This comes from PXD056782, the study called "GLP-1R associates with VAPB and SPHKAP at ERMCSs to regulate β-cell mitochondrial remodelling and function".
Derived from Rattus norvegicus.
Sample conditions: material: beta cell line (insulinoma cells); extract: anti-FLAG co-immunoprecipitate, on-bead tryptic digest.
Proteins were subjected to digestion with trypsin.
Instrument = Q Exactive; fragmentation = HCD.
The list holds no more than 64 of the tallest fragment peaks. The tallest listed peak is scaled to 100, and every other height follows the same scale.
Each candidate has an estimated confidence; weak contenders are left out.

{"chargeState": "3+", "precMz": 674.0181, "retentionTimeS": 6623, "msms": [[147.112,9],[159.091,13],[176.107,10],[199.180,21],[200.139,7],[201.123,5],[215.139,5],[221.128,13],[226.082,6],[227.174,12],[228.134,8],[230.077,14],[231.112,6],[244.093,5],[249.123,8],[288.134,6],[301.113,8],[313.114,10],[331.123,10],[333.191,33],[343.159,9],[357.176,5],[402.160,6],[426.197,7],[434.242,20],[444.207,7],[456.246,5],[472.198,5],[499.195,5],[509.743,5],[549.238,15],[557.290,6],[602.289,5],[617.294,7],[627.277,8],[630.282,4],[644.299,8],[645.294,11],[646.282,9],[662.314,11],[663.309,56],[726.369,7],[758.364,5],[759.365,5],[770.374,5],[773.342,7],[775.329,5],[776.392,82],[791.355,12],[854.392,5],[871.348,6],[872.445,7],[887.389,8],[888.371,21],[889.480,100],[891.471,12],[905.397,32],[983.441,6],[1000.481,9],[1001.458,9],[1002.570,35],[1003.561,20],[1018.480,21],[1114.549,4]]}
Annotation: y1 +K at 147.112 | y2 +W at 333.191 | y3 +T at 434.242 | y5 +ND at 663.309 | y6 +L at 776.392 | y7 +L at 889.480 | b2 +FT at 249.123 | b6 at 662.314 | b7 +E at 791.355 | b8 +N at 905.397 | b9 +L at 1018.480 | y5-NH3 at 646.282 | y6-NH3 at 759.365 | y7-NH3 at 872.445 | b2-H2O at 231.112 | b6-H2O at 644.299 | b7-H2O at 773.342 | b8-H2O at 887.389 | b8-NH3 at 888.371 | b9-NH3 at 1001.458 | b10-NH3 at 1114.549 | a2 at 221.128 | int(LL-CO) at 199.180 | int(NL-CO) at 200.139 | int(EN-H2O) at 226.082 | int(LL) at 227.174 | int(NL) at 228.134 | int(ND) at 230.077 | int(EN) at 244.093 | int(TW) at 288.134 | int(AND) at 301.113 | int(NDT-H2O) at 313.114 | int(NDT) at 331.123 | int(NDL) at 343.159 | int(LEN) at 357.176 | int(TAND) at 402.160 | int(LNDT) at 444.207 | int(LLND) at 456.246 | imm. W at 159.091
Proposed sequence: FTANDLENLLLLNDTWK (confidence 99%)
Calculated monoisotopic mass: 2019.0313 Da | Mass error: +0.6 ppm | Explained intensity: 75% | Backbone bonds with an ion: 11 of 16